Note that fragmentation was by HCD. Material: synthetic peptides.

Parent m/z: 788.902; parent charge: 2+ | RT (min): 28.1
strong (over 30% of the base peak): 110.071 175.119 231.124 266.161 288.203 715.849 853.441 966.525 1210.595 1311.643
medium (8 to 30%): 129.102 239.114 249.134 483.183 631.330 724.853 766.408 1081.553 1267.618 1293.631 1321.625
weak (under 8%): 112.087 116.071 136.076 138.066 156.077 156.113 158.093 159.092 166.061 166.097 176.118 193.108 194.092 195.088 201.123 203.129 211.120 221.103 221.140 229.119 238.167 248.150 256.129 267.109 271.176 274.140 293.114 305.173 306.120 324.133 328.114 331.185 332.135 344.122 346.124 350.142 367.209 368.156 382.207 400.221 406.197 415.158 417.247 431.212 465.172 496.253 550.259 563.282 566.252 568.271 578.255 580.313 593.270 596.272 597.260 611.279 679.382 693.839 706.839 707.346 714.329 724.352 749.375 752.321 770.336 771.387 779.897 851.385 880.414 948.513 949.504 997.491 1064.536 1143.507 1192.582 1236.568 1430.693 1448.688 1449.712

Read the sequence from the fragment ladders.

The neutral mass is 1575.789 Da for the 2+ precursor at m/z 788.902.

The y series goes from the C-terminus, and its starting value is water plus a proton (19.018):
y1 175.119: +156.101 = R
y2 288.203: +113.084 = L/I
y3 417.247: +129.044 = E
y4 580.313: +163.066 = Y
y5 679.382: +99.069 = V
y6 766.408: +87.026 = S
y7 853.441: +87.033 = S
y8 966.525: +113.084 = L/I
y9 1081.553: +115.028 = D
y10 1210.595: +129.042 = E
y11 1311.643: +101.048 = T
Last y ion to MH+: 265.15 = a gap (could be H + K, in either order)

In the b series, reading runs from the N-terminus and begins at a proton (1.007):
b2 266.161: +265.154 = a gap (could be H + K, in either order)
b3 367.209: +101.048 = T
b4 496.253: +129.044 = E
b5 611.279: +115.026 = D
b ion 997.491: +386.212 = an unresolved gap

These singly charged ions give only part of the sequence: {265.154}TEDLSSVYELR. Each L may be isoleucine.

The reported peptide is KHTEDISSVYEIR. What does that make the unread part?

265.154 = KH (calculated 265.154)
Peptide mass: 1575.789 Da (calculated).

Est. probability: 0.99
Ion assignments: [(175.12, "y1"), (288.20, "y2"), (417.25, "y3"), (580.31, "y4"), (679.38, "y5"), (766.41, "y6"), (853.44, "y7"), (966.53, "y8"), (1081.55, "y9"), (1210.60, "y10"), (1311.64, "y11"), (724.85, "y12²⁺"), (266.16, "b2"), (367.21, "b3"), (496.25, "b4"), (611.28, "b5"), (406.20, "b7²⁺"), (997.49, "b9"), (158.09, "y1-NH3"), (271.18, "y2-NH3"), (400.22, "y3-NH3"), (563.28, "y4-NH3"), (948.51, "y8-H2O"), (949.50, "y8-NH3"), (1192.58, "y10-H2O"), (1293.63, "y11-H2O"), (1430.69, "y12-H2O"), (715.85, "y12-H2O²⁺"), (248.15, "b2-H2O"), (249.13, "b2-NH3"), (593.27, "b5-H2O"), (880.41, "b8-H2O"), (238.17, "a2"), (779.90, "prec-H2O²⁺"), (201.12, "int(IS)"), (211.12, "int(HT-CO)"), (221.10, "int(HT-H2O)"), (229.12, "int(DI)"), (239.11, "int(HT)"), (256.13, "int(SSV-H2O)"), (274.14, "int(SSV)"), (293.11, "int(YE)"), (328.11, "int(TED-H2O)"), (346.12, "int(TED)"), (368.16, "int(HTE)"), (483.18, "int(HTED)"), (110.07, "imm H"), (112.09, "imm R-NH3"), (136.08, "imm Y")]